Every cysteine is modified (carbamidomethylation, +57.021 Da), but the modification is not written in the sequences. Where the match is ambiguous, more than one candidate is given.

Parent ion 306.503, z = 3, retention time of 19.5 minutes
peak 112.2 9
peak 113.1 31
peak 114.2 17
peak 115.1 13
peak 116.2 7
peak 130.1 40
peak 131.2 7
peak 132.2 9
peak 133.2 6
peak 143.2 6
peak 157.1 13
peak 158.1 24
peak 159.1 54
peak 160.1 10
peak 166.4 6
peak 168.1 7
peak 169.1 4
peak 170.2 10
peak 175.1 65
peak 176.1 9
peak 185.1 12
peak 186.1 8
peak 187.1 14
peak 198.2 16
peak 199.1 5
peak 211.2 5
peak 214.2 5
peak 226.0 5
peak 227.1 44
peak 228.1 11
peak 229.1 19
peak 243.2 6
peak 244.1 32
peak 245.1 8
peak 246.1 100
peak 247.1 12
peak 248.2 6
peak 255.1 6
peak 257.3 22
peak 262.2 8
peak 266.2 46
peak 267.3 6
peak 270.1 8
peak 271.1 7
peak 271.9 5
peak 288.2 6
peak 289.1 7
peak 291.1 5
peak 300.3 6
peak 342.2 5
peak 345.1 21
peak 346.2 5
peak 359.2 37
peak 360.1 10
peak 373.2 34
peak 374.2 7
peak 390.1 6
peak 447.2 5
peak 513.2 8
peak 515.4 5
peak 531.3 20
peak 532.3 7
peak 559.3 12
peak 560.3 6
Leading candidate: SREWLAR
Reliability: strong
Modified residues: none | Molecular formula: C40H64N14O11 | Intensity explained: 51% | Bond coverage: 5 of 6 | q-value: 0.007 | Stretches of unproven order: S1-R2
Labelled peaks:
peak 112.2 9 = unknown
peak 113.1 31 = unknown
peak 114.2 17 = unknown
peak 115.1 13 = unknown
peak 116.2 7 = unknown
peak 130.1 40 = unknown
peak 131.2 7 = unknown
peak 132.2 9 = unknown
peak 133.2 6 = unknown
peak 143.2 6 = unknown
peak 157.1 13 = y1-H2O
peak 158.1 24 = y1-NH3
peak 159.1 54 = imm(W)
peak 160.1 10 = unknown
peak 166.4 6 = unknown
peak 168.1 7 = unknown
peak 169.1 4 = unknown
peak 170.2 10 = unknown
peak 175.1 65 = y1
peak 176.1 9 = unknown
peak 185.1 12 = unknown
peak 186.1 8 = unknown
peak 187.1 14 = b3^2
peak 198.2 16 = unknown
peak 199.1 5 = unknown
peak 211.2 5 = unknown
peak 214.2 5 = unknown
peak 226.0 5 = unknown
peak 227.1 44 = b2-NH3
peak 228.1 11 = unknown
peak 229.1 19 = y2-NH3
peak 243.2 6 = unknown
peak 244.1 32 = b2
peak 245.1 8 = unknown
peak 246.1 100 = y2
peak 247.1 12 = unknown
peak 248.2 6 = unknown
peak 255.1 6 = unknown
peak 257.3 22 = unknown
peak 262.2 8 = unknown
peak 266.2 46 = unknown
peak 267.3 6 = unknown
peak 270.1 8 = unknown
peak 271.1 7 = unknown
peak 271.9 5 = unknown
peak 288.2 6 = unknown
peak 289.1 7 = unknown
peak 291.1 5 = unknown
peak 300.3 6 = unknown
peak 342.2 5 = y3-NH3
peak 345.1 21 = a3
peak 346.2 5 = unknown
peak 359.2 37 = y3
peak 360.1 10 = y3 M+1
peak 373.2 34 = b3
peak 374.2 7 = b3 M+1
peak 390.1 6 = unknown
peak 447.2 5 = unknown
peak 513.2 8 = unknown
peak 515.4 5 = unknown
peak 531.3 20 = unknown
peak 532.3 7 = unknown
peak 559.3 12 = b4
peak 560.3 6 = b4 M+1

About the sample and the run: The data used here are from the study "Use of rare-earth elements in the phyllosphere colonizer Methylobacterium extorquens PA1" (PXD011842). Sample: Methylorubrum extorquens PA1. The sample: strain: PA1; material: bacterial cells; setting: in planta (Arabidopsis thaliana phyllosphere). The proteins underwent trypsin digestion. Instrument used: Orbitrap Fusion. Fragmentation used: HCD. Fragment m/z values are accurate only to about 0.5.